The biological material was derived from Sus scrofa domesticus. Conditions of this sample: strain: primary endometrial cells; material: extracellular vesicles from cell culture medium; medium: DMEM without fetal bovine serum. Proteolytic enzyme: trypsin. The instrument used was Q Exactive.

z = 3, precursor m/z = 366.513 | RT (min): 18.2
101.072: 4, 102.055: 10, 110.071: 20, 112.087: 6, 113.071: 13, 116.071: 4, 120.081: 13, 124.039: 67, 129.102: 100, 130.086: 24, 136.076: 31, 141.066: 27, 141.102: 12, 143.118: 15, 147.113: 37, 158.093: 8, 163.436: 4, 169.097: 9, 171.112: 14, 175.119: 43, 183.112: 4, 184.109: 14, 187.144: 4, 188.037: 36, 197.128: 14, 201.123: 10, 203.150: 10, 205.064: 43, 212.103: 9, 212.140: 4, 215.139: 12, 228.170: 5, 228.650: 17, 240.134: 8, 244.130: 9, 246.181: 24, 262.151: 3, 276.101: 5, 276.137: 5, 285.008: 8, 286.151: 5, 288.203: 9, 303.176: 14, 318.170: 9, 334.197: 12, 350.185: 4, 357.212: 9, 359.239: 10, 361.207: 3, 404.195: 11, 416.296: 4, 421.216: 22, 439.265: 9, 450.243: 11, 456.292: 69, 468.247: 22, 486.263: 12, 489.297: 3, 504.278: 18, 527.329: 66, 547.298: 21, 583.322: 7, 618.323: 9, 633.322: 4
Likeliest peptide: KM[+15.9949]QM[+15.9949]PFQR (highly likely)
PTMs: oxidation on M2 and oxidation on M4
Molecular formula: C46H76N14O13S2
Monoisotopic mass: 1096.5158 Da
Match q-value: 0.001
Source protein: Galectin (LGALS9, A0A0B8RTI7)
Taxon: Sus scrofa
Stretches of unproven order: K1-M2
Explained peaks: 101.072 is immonium Q, 112.087 is immonium R-NH3, 120.081 is immonium F, 158.093 is y_1-NH3, 175.119 is y_1, 212.140 is b_2-CH4SO, 276.137 is b_2, 286.151 is y_2-NH3, 303.176 is y_2, 404.195 is b_3, 450.243 is y_3, 547.298 is y_4